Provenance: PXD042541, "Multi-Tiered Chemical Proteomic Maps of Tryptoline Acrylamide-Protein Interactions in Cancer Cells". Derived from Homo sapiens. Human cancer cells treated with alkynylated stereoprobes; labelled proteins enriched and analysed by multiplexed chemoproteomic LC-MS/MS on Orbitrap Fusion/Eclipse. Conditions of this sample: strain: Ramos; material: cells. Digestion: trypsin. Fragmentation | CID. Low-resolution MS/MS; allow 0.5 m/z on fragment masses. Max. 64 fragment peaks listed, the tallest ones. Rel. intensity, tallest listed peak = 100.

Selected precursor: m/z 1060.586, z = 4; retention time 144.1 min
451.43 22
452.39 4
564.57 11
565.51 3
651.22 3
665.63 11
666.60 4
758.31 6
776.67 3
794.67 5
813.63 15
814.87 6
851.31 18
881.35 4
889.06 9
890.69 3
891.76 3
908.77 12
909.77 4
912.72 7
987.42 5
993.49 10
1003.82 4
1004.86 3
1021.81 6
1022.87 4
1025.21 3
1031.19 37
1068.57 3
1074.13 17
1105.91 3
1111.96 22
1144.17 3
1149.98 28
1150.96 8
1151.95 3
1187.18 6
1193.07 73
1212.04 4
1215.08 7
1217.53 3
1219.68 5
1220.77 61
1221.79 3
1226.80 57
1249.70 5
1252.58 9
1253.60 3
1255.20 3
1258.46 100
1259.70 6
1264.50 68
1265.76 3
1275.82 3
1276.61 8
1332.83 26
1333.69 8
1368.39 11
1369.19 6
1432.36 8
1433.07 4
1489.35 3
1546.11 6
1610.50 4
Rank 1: [TMTpro]-QHNIFLDQMTIDEDK[TMTpro]LIAQNLELNETIK[TMTpro] - 0.90
Mods: a TMTpro tag on the N-terminus, a TMTpro tag on K15 and a TMTpro tag on K28; Monoisotopic mass: 4238.3078 Da; Bonds covered: 7 of 27; Organism: Homo sapiens; Precursor neutral mass: 4238.315 Da; Residues whose order the peaks leave open: Q1-L16, I17-E22
Annotated peaks: 451.43 (y1), 908.77 (y5), 564.57 (y2), 665.63 (y3), 1021.81 (y6), 794.67 (y4), 909.77 (y5+i), 452.39 (y1+i), 1022.87 (y6+i), 890.69 (y5-18), 776.67 (y4-18), 1275.82 (b16^2), 565.51 (y2+i)